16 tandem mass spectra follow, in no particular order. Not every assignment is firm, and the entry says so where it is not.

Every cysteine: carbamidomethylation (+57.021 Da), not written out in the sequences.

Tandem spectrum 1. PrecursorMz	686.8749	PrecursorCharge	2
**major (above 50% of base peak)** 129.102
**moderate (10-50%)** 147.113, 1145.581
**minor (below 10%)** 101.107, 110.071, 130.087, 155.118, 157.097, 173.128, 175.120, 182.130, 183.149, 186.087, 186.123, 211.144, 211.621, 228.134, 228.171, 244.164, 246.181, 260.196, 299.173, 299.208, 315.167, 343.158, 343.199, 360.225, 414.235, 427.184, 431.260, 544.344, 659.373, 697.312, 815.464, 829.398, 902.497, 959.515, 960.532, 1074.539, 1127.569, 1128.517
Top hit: VKADGSGVDLANVK
Est. probability: 99%
Theoretical neutral mass: 1371.7358 Da; Intensity explained: 83%; Bonds covered: 11 of 13; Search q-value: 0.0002; Observed mass: 1371.735 Da
Interpreted peaks:
129.102 → y1-H2O
1145.581 → y12
147.113 → y1
228.171 → b2
130.087 → y1-NH3
360.225 → y3
959.515 → y10
544.344 → y5
1074.539 → y11
299.208 → b3
431.260 → y4
246.181 → y2
211.144 → b2-NH3
315.167 → KAD internal
414.235 → b4
829.398 → b9
815.464 → y8
343.199 → y3-NH3
299.173 → LAN internal
659.373 → y6
1127.569 → b12
902.497 → y9
101.107 → Imm-K

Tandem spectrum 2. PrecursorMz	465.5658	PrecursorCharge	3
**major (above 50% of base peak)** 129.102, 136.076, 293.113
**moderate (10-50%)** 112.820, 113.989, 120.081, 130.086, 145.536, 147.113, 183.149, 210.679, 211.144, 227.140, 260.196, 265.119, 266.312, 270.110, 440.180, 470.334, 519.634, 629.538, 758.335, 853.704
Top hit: YEFPGDDTPIIK
Est. probability: 90%
Theoretical neutral mass: 1393.6765 Da; Intensity explained: 70%; Bonds covered: 5 of 11; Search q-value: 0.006; Observed mass: 1393.676 Da
Interpreted peaks:
136.076 → Imm-Y
293.113 → b2
129.102 → y1-H2O
147.113 → y1
120.081 → Imm-F
211.144 → PI internal
265.119 → a2
183.149 → PI-CO internal
470.334 → y4
130.086 → y1-NH3
260.196 → y2
440.180 → b3
270.110 → PGD internal

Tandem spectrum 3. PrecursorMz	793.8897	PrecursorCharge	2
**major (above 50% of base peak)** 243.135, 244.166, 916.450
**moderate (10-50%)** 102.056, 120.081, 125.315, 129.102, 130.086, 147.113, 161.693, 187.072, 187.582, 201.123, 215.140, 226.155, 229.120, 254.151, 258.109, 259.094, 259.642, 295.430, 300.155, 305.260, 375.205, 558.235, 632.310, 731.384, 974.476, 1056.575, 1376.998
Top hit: ADLEEIGQVEQMPK
Est. probability: 99%
Theoretical neutral mass: 1585.7658 Da; Intensity explained: 76%; Bonds covered: 9 of 13; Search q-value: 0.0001; Observed mass: 1585.765 Da
Interpreted peaks:
244.166 → y2
916.450 → y8
243.135 → LE internal
300.155 → b3
259.094 → EE internal
201.123 → DL-CO internal
147.113 → y1
375.205 → y3
187.072 → b2
129.102 → y1-H2O
215.140 → LE-CO internal
229.120 → DL internal
226.155 → y2-H2O
731.384 → y6
558.235 → b5
632.310 → y5
258.109 → EQ internal
130.086 → y1-NH3
102.056 → Imm-E

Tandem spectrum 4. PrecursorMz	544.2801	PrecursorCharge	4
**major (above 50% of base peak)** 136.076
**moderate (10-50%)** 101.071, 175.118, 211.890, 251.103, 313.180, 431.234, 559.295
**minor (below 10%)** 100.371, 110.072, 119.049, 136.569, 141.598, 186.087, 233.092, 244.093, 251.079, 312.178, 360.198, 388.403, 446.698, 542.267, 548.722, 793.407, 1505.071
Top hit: DYNEALVHQIVVAYQANAR
Est. probability: 90%
Theoretical neutral mass: 2173.0916 Da; Intensity explained: 71%; Bonds covered: 4 of 18; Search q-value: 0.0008; Observed mass: 2173.091 Da
Interpreted peaks:
136.076 → Imm-Y
251.103 → a2
431.234 → y4
101.071 → Imm-Q
559.295 → y5
175.118 → y1
542.267 → y5-NH3
360.198 → y3
110.072 → Imm-H
186.087 → AN internal
244.093 → NE internal

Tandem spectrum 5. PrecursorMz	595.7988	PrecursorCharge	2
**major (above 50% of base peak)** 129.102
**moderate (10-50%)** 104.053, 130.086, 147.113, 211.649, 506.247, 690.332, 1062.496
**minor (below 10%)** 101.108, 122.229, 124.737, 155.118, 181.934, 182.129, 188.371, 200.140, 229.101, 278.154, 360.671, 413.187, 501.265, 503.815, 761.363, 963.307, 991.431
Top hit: KAETAPSPMMK
Est. probability: 99%
Theoretical neutral mass: 1189.5835 Da; Intensity explained: 78%; Bonds covered: 7 of 10; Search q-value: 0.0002; Observed mass: 1189.583 Da
Interpreted peaks:
129.102 → y1-H2O
147.113 → y1
506.247 → y4
690.332 → y6
130.086 → y1-NH3
1062.496 → y10
104.053 → Imm-M
278.154 → y2
101.108 → a1
200.140 → b2
229.101 → PM internal
182.129 → b2-H2O
761.363 → y7
413.187 → PSPM internal
501.265 → b5

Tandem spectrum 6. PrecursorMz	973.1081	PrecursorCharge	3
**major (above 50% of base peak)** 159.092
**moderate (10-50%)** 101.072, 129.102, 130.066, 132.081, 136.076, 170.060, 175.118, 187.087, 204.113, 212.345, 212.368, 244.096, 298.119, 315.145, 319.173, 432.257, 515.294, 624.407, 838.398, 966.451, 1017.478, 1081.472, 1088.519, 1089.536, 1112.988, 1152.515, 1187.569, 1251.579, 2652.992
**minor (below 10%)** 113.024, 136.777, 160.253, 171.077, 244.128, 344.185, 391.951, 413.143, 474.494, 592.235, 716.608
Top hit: WQDQSGQDKYSTEIVADQM[Oxidation]QMLGSR
Est. probability: 55%
Alternatives: WQDQSGQDKYSTEIVADQMQM[Oxidation]LGSR [35%]
Localization is not certain.
Observed mass: 2916.302 Da
Interpreted peaks under the best match:
159.092 → Imm-W
1152.515 → y10
1081.472 → y9
1088.519 → y10-CH4SO
298.119 → b2-NH3
319.173 → y3
315.145 → b2
136.076 → Imm-Y
432.257 → y4
1251.579 → y11
1017.478 → y9-CH4SO
175.118 → y1
966.451 → y8
838.398 → y7
101.072 → Imm-Q
413.143 → b3-NH3
244.128 → DK internal

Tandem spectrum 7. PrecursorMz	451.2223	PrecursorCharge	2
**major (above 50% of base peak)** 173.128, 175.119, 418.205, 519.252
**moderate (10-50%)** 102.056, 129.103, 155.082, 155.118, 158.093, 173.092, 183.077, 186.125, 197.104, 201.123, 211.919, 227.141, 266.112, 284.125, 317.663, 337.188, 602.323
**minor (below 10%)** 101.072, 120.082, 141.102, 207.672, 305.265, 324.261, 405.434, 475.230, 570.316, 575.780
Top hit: [Gln->pyro-Glu]-QATVTGADR
Est. probability: 99%
Theoretical neutral mass: 900.4301 Da; Intensity explained: 60%; Bonds covered: 5 of 8; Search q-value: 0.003; Observed mass: 900.430 Da
Interpreted peaks:
519.252 → y5
175.119 → y1
418.205 → y4
173.128 → TV-CO internal
173.092 → AT internal
201.123 → TV internal
284.125 → b3
155.082 → a2
158.093 → y1-NH3
266.112 → b3-H2O
183.077 → b2
101.072 → Imm-Q

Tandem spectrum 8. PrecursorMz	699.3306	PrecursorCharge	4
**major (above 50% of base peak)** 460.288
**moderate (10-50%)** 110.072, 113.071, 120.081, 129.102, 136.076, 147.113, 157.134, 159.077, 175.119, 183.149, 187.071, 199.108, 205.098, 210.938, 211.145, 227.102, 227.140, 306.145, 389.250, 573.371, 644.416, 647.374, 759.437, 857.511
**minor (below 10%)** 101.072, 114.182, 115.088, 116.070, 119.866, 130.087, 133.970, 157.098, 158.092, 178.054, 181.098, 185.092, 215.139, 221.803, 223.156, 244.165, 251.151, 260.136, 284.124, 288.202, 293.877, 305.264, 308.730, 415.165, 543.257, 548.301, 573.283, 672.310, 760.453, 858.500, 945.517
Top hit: LPEGMKEPSPPM[Oxidation]GHEDTDADAIATIR
Est. probability: 50%
Alternatives: LPEGM[Oxidation]KEPSPPMGHEDTDADAIATIR [40%]
Localization is not certain.
Observed mass: 2793.293 Da
Interpreted peaks under the best match:
460.288 → y4
573.371 → y5
389.250 → y3
183.149 → a2
175.119 → y1
211.145 → b2
110.072 → Imm-H
644.416 → y6
759.437 → y7
284.124 → PEG internal
543.257 → PEGMK internal
415.165 → PEGM internal
288.202 → y2
573.283 → b11-H2O++
158.092 → y1-NH3

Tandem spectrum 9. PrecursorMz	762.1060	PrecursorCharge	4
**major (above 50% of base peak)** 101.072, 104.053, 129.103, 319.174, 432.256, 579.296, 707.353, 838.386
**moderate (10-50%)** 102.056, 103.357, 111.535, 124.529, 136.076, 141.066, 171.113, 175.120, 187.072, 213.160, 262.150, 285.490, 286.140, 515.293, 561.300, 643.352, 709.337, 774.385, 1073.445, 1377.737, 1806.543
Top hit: KWQDQSGQDKYSTEIVADQMQM[Oxidation]LGSR
Est. probability: 90%
Theoretical neutral mass: 3044.3968 Da; Intensity explained: 71%; Bonds covered: 8 of 25; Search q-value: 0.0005; Observed mass: 3044.395 Da
Interpreted peaks:
101.072 → Imm-Q
707.353 → y6
319.174 → y3
838.386 → y7
432.256 → y4
104.053 → Imm-M
579.296 → y5
286.140 → VAD internal
136.076 → Imm-Y
102.056 → Imm-E
643.352 → y6-CH4SO
187.072 → AD internal
262.150 → y2
515.293 → y5-CH4SO
175.120 → y1
1073.445 → b9
171.113 → VA internal
213.160 → IV internal

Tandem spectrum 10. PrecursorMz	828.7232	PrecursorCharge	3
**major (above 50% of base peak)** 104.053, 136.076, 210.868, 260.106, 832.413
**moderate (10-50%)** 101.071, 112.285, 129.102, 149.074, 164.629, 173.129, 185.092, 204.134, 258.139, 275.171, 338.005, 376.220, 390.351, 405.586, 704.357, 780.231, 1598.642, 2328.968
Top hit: MQTTPSGLQYEDTTVGAGAEATAGK
Est. probability: 90%
Theoretical neutral mass: 2483.1486 Da; Intensity explained: 61%; Bonds covered: 6 of 24; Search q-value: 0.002; Observed mass: 2483.148 Da
Interpreted peaks:
832.413 → y10
136.076 → Imm-Y
104.053 → Imm-M
260.106 → b2
185.092 → PS internal
376.220 → y4
704.357 → y8
275.171 → y3
204.134 → y2
101.071 → Imm-Q
129.102 → y1-H2O

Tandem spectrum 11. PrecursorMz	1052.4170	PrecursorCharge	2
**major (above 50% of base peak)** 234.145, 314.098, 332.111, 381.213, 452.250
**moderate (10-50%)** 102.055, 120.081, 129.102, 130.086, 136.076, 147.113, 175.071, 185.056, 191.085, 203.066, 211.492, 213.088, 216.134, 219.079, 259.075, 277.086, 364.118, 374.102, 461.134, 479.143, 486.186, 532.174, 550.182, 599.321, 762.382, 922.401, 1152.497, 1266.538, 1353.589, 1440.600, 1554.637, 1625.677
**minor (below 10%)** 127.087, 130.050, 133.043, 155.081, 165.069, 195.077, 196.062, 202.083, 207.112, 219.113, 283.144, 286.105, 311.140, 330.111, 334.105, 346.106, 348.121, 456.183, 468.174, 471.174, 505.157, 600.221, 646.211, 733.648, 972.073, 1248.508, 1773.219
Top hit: DSEM[Oxidation]ANSSNTECYFAFSK
Est. probability: 99%
Theoretical neutral mass: 2102.8197 Da; Intensity explained: 86%; Bonds covered: 15 of 17; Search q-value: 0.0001; Observed mass: 2102.819 Da
Interpreted peaks:
234.145 → y2
381.213 → y3
332.111 → b3
452.250 → y4
314.098 → b3-H2O
147.113 → y1
129.102 → y1-H2O
277.086 → EM[Oxidation] internal
461.134 → b4-H2O
1554.637 → y13
599.321 → y5
1353.589 → y11
120.081 → Imm-F
479.143 → b4
219.079 → M[Oxidation]A internal
259.075 → EM[Oxidation]-H2O internal
130.086 → y1-NH3
102.055 → Imm-E
1440.600 → y12
762.382 → y6
922.401 → y7
216.134 → y2-H2O
1266.538 → y10
191.085 → M[Oxidation]A-CO internal
185.056 → b2-H2O
1625.677 → y14
1152.497 → y9
203.066 → b2
532.174 → b5-H2O
550.182 → b5
486.186 → b5-CH4SO
136.076 → Imm-Y
364.118 → SEM[Oxidation] internal
175.071 → a2
348.121 → EM[Oxidation]A internal
202.083 → NS internal
346.106 → SEM[Oxidation]-H2O internal
330.111 → EM[Oxidation]A-H2O internal
219.113 → FA internal
133.043 → Imm-C(cam)
311.140 → YF internal
283.144 → YF-CO internal
646.211 → b6-H2O

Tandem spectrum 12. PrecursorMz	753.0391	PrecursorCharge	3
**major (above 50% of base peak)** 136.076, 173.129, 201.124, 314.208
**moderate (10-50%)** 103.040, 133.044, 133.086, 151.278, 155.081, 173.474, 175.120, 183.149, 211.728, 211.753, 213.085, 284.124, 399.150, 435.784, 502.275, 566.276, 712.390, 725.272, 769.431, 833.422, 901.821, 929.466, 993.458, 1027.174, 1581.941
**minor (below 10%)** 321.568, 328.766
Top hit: SILLPDADYYICGPIPFM[Oxidation]R
Est. probability: 90%
Theoretical neutral mass: 2256.0959 Da; Intensity explained: 74%; Bonds covered: 6 of 18; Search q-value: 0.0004; Observed mass: 2256.095 Da
Interpreted peaks:
201.124 → b2
173.129 → a2
136.076 → Imm-Y
314.208 → b3
502.275 → y4-CH4SO
929.466 → y8-CH4SO
566.276 → y4
399.150 → PDAD internal
833.422 → y7
175.120 → y1
155.081 → GP internal
284.124 → PDA internal
993.458 → y8
769.431 → y7-CH4SO
133.044 → Imm-C(cam)
213.085 → PD internal

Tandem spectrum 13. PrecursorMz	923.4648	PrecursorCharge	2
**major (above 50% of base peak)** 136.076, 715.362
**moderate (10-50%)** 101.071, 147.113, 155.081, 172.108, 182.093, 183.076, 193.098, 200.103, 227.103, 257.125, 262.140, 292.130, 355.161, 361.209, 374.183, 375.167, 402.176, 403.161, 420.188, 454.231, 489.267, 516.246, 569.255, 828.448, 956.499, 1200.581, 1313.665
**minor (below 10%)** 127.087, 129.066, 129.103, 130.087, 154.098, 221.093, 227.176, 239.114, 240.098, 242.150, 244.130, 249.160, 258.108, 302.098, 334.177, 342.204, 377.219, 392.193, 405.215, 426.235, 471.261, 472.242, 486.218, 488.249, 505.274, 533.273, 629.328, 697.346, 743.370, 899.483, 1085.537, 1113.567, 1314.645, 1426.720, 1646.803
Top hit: QAGYLLDEGALPEQVDK
Est. probability: 99%
Theoretical neutral mass: 1844.9156 Da; Intensity explained: 85%; Bonds covered: 13 of 16; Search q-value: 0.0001; Observed mass: 1844.915 Da
Interpreted peaks:
136.076 → Imm-Y
715.362 → y6
403.161 → b4-NH3
200.103 → b2
355.161 → PEQ internal
1200.581 → y11
516.246 → b5-NH3
257.125 → b3
172.108 → a2
956.499 → y9
262.140 → y2
569.255 → PEQVD internal
193.098 → GY-CO internal
489.267 → y4
292.130 → AGY internal
1313.665 → y12
227.103 → PE internal
828.448 → y7
183.076 → b2-NH3
402.176 → b4-H2O
101.071 → a1
454.231 → PEQV internal
420.188 → b4
361.209 → y3
147.113 → y1
182.093 → b2-H2O
697.346 → y6-H2O
392.193 → a4
221.093 → GY internal
334.177 → GYL internal
405.215 → AGYL internal
129.103 → y1-H2O
244.130 → y2-H2O
239.114 → b3-H2O
242.150 → GAL internal
240.098 → b3-NH3
629.328 → b6-NH3
472.242 → y4-NH3
533.273 → b5
342.204 → LLD internal
505.274 → a5
130.087 → y1-NH3
258.108 → EQ internal
471.261 → y4-H2O
227.176 → LL internal
129.066 → AG internal
899.483 → y8
743.370 → b7-H2O
302.098 → DEG internal
1113.567 → b11-H2O

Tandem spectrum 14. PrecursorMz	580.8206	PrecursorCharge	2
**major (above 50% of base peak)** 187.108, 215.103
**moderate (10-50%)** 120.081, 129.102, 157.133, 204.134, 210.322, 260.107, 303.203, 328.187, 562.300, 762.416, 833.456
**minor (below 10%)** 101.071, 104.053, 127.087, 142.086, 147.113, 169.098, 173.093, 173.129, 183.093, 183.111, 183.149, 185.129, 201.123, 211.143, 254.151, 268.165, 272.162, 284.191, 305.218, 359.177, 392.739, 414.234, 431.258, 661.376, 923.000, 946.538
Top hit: DVLATVMQVGK
Est. probability: 99%
Theoretical neutral mass: 1159.6271 Da; Intensity explained: 79%; Bonds covered: 9 of 10; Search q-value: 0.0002; Observed mass: 1159.627 Da
Interpreted peaks:
187.108 → a2
215.103 → b2
204.134 → y2
129.102 → y1-H2O
562.300 → y5
157.133 → LA-CO internal
328.187 → b3
303.203 → y3
833.456 → y8
762.416 → y7
260.107 → MQ internal
173.129 → TV-CO internal
201.123 → TV internal
185.129 → LA internal
147.113 → y1
359.177 → VMQ internal
661.376 → y6
254.151 → ATV-H2O internal
414.234 → y4-NH3
104.053 → Imm-M
946.538 → y9
173.093 → AT internal
101.071 → Imm-Q
431.258 → y4
183.111 → TV-H2O internal
272.162 → ATV internal

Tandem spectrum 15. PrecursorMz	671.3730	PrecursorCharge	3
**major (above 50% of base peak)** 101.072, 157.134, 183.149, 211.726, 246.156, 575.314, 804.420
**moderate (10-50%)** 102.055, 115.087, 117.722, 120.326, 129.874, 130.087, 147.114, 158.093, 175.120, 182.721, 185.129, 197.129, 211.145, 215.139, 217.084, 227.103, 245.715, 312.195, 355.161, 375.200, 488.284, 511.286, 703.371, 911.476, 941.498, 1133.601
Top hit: LAPLTAQLASELTQSLEAR
Est. probability: 99%
Theoretical neutral mass: 2011.0950 Da; Intensity explained: 74%; Bonds covered: 8 of 18; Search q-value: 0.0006; Observed mass: 2011.097 Da
Interpreted peaks:
804.420 → y7
246.156 → y2
157.134 → a2
575.314 → y5
101.072 → Imm-Q
183.149 → PL-CO internal
703.371 → y6
175.120 → y1
102.055 → Imm-E
211.145 → PL internal
185.129 → b2
488.284 → y4
511.286 → PLTAQ internal
375.200 → y3
158.093 → y1-NH3
941.498 → y18-NH3++
312.195 → PLT internal
215.139 → LT internal
217.084 → SE internal
197.129 → LT-H2O internal

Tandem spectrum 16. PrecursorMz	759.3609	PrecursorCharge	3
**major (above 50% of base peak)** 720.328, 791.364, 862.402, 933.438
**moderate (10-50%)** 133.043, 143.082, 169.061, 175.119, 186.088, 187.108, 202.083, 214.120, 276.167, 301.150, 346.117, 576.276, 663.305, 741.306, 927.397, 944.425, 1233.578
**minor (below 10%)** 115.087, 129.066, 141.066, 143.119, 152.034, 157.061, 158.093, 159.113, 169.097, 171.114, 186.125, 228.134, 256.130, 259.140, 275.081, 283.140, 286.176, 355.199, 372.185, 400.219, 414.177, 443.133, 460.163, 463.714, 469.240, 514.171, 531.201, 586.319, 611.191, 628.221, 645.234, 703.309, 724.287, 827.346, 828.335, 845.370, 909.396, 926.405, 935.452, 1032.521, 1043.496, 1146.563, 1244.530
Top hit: GQCNANISVVSNVAAAGSGNETR
Est. probability: 99%
Theoretical neutral mass: 2275.0611 Da; Intensity explained: 93%; Bonds covered: 18 of 22; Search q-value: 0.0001; Observed mass: 2275.061 Da
Interpreted peaks:
720.328 → y7
933.438 → y10
862.402 → y9
791.364 → y8
186.088 → b2
276.167 → y2
202.083 → SN internal
576.276 → y5
175.119 → y1
169.061 → b2-NH3
301.150 → VSN internal
143.082 → AA internal
663.305 → y6
346.117 → b3
187.108 → SV internal
741.306 → b7-NH3
133.043 → Imm-C(cam)
1233.578 → y13
944.425 → b9
927.397 → b9-NH3
214.120 → NV internal
115.087 → AA-CO internal
531.201 → b5
827.346 → b8-H2O
129.066 → AG internal
275.081 → CN internal
460.163 → b4
159.113 → SV-CO internal
186.125 → NV-CO internal
828.335 → b8-NH3
443.133 → b4-NH3
283.140 → VSN-H2O internal
926.405 → b9-H2O
400.219 → VVSN internal
628.221 → b6-NH3
158.093 → a2
171.114 → VA internal
845.370 → b8
514.171 → b5-NH3
286.176 → SVV internal
259.140 → y2-NH3
703.309 → y7-NH3
645.234 → b6
169.097 → SV-H2O internal
1032.521 → y11
1043.496 → b10
143.119 → VA-CO internal
1146.563 → y12
372.185 → SNVA internal
228.134 → NI internal

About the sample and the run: The biological source of the sample is Cupriavidus necator H16. Promoter pull-down assays with crude protein extracts of a Ralstonia eutropha (Cupriavidus necator) H16-derived PHA copolymer-producing strain were used to find putative transcriptional regulators of the phasin gene phaP1 and the depolymerase genes phaZ3 and phaZ5. Extracts came from the growth phase (24 h, basal PHA) and the PHA-accumulation phase (72 h) on canola oil. Biotinylated promoter DNA on streptavidin magnetic beads pulled down proteins from French-press lysates. Eluates were separated by SDS-PAGE, then in-gel reduced, alkylated and trypsin-digested, and desalted on C18 StageTips. Analysis used a 50 cm C18 nanoLC column on a Q Exactive HF, DDA top10 HCD. Digestion of the proteins employed trypsin. Tandem mass spectra were obtained on Q Exactive HF. The software merged each recognised isotope cluster into one peak at charge 1.